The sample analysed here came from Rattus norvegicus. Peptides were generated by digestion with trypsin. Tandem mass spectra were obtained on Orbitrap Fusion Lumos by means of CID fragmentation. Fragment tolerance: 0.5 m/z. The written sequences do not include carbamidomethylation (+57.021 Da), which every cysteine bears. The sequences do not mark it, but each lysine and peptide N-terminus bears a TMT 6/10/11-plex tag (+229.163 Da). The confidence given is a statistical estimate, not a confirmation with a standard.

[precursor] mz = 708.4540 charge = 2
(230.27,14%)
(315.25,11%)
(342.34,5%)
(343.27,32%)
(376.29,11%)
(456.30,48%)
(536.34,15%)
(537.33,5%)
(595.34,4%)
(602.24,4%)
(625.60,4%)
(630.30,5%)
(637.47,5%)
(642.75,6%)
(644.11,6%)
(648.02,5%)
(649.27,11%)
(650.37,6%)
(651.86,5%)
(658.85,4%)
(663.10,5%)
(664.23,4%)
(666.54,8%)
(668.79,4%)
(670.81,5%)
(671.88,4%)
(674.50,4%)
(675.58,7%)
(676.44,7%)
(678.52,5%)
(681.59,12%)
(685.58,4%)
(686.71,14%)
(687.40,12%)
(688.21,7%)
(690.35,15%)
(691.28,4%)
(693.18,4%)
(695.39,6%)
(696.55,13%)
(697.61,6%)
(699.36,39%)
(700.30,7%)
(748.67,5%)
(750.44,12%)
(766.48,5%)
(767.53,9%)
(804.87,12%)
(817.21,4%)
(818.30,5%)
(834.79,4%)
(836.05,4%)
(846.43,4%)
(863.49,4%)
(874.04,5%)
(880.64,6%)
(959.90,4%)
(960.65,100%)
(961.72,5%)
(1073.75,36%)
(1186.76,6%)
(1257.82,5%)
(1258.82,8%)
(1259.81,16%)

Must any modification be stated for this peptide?
None to report.

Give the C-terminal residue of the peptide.
Lysine, K.

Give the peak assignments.
376.29 [y1]; 536.34 [y2]; 649.27 [y3]; 750.44 [y4]; 863.49 [y5]; 960.65 [y6]; 1073.75 [y7]; 343.27 [b1]; 456.30 [b2]; 666.54 [b4]; 767.53 [b5]; 880.64 [b6]; 846.43 [y5-NH3]; 315.25 [a1]; 699.36 [precursor-H2O++]; 961.72 [y6 isotope]

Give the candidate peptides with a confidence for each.
ILPLTICK
P(correct): 0.99

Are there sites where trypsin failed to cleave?
No site was missed.

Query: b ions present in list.
b1, b2, b4, b5 and b6.